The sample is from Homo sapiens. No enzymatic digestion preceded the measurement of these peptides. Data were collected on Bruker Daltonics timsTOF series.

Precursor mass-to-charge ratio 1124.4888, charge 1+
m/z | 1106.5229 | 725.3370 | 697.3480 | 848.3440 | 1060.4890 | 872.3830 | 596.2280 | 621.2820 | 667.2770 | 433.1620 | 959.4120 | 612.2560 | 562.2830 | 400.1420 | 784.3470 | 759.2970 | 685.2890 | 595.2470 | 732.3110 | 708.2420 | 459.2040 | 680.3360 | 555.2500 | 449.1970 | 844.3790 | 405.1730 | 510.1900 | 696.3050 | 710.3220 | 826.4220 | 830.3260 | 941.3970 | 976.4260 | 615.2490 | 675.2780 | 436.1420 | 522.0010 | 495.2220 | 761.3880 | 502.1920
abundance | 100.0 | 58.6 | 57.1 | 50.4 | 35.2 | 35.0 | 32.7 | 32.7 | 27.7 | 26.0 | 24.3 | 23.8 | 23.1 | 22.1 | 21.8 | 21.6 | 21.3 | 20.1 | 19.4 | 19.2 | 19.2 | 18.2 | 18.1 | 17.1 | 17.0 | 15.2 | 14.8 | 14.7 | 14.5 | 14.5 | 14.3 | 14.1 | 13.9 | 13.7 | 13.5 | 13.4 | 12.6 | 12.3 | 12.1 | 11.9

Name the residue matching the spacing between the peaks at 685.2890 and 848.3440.
Delta = 163.0550; match: tyrosine (Y) (residue mass 163.0633).

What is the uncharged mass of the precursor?
It is 1123.482 Da, since (m/z − 1.00728) × 1 gives that value.

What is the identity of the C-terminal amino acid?
F, phenylalanine.

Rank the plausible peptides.
IYYDGLM(ox)SF (confidence 99%)

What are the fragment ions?
1106.5229,precursor-H2O
725.3370,b6
697.3480,a6
848.3440,y7
1060.4890,precursor-CH4SO
872.3830,b7
621.2820,y6-CH4SO
667.2770,y6-H2O
959.4120,b8
612.2560,b5
400.1420,y3
784.3470,y7-CH4SO
685.2890,y6
555.2500,b4
449.1970,int. YDGL
844.3790,a7
405.1730,int. GLM(ox)S
830.3260,y7-H2O
941.3970,b8-H2O
495.2220,y4-H2O